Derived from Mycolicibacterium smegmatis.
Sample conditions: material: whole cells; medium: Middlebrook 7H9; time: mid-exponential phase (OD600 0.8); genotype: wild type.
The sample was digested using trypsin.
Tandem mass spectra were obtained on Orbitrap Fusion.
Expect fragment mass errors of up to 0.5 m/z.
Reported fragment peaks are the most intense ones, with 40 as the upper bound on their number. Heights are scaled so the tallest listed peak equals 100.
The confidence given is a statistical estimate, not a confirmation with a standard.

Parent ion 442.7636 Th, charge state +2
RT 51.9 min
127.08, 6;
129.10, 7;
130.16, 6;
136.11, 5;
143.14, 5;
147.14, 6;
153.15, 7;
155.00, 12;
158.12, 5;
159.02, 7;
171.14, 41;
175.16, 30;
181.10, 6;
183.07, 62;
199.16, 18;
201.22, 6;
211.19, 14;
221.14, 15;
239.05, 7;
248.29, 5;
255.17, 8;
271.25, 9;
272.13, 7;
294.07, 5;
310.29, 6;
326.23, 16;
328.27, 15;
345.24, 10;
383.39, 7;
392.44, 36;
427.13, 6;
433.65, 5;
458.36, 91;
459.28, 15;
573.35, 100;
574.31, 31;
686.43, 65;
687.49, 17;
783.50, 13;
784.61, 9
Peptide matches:
* TPIDLGLR 99%
Modifications: none; Chemical formula: C39H69N11O12; Theoretical neutral mass: 883.5127 Da; Share of listed intensity explained: 69%; Backbone bonds with an ion: 6 of 7; Source protein: Pyruvate dehydrogenase [ubiquinone] (poxB, A0QZB5); Residues: 300-307
Peak identities:
127.08, 6 (n/a);
129.10, 7 (n/a);
130.16, 6 (n/a);
136.11, 5 (n/a);
143.14, 5 (n/a);
147.14, 6 (n/a);
153.15, 7 (n/a);
155.00, 12 (n/a);
158.12, 5 (y1-NH3+);
159.02, 7 (n/a);
171.14, 41 (a2+);
175.16, 30 (y1+);
181.10, 6 (b2-H2O+);
183.07, 62 (n/a);
199.16, 18 (b2+);
201.22, 6 (n/a);
211.19, 14 (n/a);
221.14, 15 (n/a);
239.05, 7 (n/a);
248.29, 5 (n/a);
255.17, 8 (n/a);
271.25, 9 (y2-NH3+);
272.13, 7 (n/a);
294.07, 5 (b3-H2O+);
310.29, 6 (n/a);
326.23, 16 (n/a);
328.27, 15 (y3-NH3+);
345.24, 10 (y3+);
383.39, 7 (n/a);
392.44, 36 (y7++);
427.13, 6 (b4+);
433.65, 5 (n/a);
458.36, 91 (y4+);
459.28, 15 (y4+ isotope);
573.35, 100 (y5+);
574.31, 31 (y5+ isotope);
686.43, 65 (y6+);
687.49, 17 (y6+ isotope);
783.50, 13 (y7+);
784.61, 9 (n/a)